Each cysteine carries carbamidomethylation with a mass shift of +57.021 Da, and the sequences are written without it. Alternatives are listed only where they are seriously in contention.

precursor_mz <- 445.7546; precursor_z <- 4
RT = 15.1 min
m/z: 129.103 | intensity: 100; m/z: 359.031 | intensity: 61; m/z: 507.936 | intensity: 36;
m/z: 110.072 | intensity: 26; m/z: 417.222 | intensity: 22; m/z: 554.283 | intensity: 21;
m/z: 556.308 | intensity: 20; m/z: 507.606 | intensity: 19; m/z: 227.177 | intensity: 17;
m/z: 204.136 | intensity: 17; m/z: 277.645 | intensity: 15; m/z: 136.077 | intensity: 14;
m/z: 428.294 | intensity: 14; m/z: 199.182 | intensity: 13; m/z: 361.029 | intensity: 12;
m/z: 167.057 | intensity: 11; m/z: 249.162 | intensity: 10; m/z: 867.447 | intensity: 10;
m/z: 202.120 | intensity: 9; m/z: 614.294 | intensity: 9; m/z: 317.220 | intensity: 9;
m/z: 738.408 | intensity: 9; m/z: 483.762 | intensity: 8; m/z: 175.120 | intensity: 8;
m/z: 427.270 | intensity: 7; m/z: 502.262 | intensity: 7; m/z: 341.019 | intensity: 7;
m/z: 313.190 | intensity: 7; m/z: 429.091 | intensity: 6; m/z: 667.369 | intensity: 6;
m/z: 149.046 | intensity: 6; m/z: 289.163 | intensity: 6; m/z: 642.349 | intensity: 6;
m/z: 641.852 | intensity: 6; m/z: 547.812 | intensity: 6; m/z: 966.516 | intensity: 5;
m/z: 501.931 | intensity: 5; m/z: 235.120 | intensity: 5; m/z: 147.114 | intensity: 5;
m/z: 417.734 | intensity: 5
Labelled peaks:
- 110.072: imm(H)
- 417.222: y3
- 554.283: y4
- 556.308: y14+++
- 277.645: y4++
- 867.447: y7
- 738.408: y6
- 483.762: y8++
- 175.120: y1
- 667.369: y5
- 289.163: y2
- 642.349: y11++ iso1
- 641.852: y11++
- 547.812: y9++
- 966.516: y8
Peptide: LKQQSTKVEALHQNR
Certainty: 99%
Matched intensity: 30%
Cleavages seen: 11 of 14
Protein's organism: Homo sapiens
Order taken from the database: K2-Q4, S5-T6

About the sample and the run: Sample: Homo sapiens. Sample details: extract: whole proteome; method: triplex SILAC (light/medium/heavy), basic reversed-phase fractionation, Q Exactive; silac mix: light DMSO, medium lenalidomide 1 uM, heavy lenalidomide 10 uM; fraction: 21. Digestion: trypsin. The technique used to fragment the peptides was HCD.